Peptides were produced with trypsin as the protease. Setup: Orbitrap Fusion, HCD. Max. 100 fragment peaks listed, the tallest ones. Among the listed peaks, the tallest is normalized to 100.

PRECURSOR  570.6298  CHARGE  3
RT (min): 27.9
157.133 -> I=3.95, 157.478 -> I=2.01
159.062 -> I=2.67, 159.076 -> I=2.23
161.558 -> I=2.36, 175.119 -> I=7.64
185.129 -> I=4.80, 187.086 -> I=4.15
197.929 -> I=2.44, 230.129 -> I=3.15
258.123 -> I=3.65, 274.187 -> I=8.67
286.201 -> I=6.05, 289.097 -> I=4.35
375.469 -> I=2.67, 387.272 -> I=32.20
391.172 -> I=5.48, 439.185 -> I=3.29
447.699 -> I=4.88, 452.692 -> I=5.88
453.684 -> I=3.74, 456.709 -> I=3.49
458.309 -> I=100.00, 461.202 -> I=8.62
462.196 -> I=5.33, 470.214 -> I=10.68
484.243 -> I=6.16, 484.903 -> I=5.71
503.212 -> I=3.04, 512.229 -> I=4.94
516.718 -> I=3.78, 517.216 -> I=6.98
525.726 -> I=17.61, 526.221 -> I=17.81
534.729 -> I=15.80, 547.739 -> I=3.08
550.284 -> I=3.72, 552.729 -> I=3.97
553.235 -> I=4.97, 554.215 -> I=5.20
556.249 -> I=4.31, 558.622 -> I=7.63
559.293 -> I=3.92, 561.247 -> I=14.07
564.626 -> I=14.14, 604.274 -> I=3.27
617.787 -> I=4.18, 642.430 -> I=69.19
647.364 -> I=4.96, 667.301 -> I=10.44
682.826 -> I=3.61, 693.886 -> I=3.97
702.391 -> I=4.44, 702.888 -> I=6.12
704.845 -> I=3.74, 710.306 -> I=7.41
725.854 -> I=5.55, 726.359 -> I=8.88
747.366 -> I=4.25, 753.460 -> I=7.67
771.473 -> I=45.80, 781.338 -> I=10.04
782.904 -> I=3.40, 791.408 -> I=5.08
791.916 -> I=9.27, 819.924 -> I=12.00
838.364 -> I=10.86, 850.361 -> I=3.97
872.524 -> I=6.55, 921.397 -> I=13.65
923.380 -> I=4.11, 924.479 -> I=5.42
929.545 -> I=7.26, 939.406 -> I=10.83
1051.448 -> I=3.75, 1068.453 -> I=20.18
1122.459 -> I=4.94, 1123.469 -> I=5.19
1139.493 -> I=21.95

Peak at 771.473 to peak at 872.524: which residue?
Subtraction gives 101.051, which matches the residue mass of threonine (T) (101.048).

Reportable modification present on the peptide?
Yes - carbamidomethylation on C3 and deamidation on Q10.

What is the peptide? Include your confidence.
AGC(cam)QHLNGTQ(deam)ALALVR (99%)

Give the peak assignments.
175.119 is y1 +R, 274.187 is y2 +V, 387.272 is y3 +L, 458.309 is y4 +A, 286.201 is y5^2+ +L, 642.430 is y6 +A, 771.473 is y7 +Q(deam), 872.524 is y8 +T, 929.545 is y9 +G, 647.364 is y12^2+ +HLN, 791.408 is y14^2+ +C(cam)Q, 819.924 is y15^2+ +G, 289.097 is b3 +AGC(cam), 554.215 is b5 +QH, 667.301 is b6 +L, 781.338 is b7 +N, 391.172 is b7^2+, 838.364 is b8 +G, 939.406 is b9 +T, 470.214 is b9^2+, 1068.453 is b10 +Q(deam), 534.729 is b10^2+, 1139.493 is b11 +A, 702.391 is y13-H2O^2+, 702.888 is y13-NH3^2+, 782.904 is y14-NH3^2+, 921.397 is b9-H2O, 461.202 is b9-H2O^2+, 525.726 is b10-H2O^2+, 526.221 is b10-NH3^2+, 1122.459 is b11-NH3, 561.247 is b11-H2O^2+, 617.787 is b12-H2O^2+, 564.626 is precursor-H2O^3+, 157.133 is int AL-CO, 159.076 is int GT, 185.129 is int AL, 791.916 is y14^2+ isotope, 1123.469 is b11-NH3 isotope

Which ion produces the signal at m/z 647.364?
m/z 647.364 is assigned as y12^2+, that is, the last 12 residues (HLNGTQALALVR), charge 2+.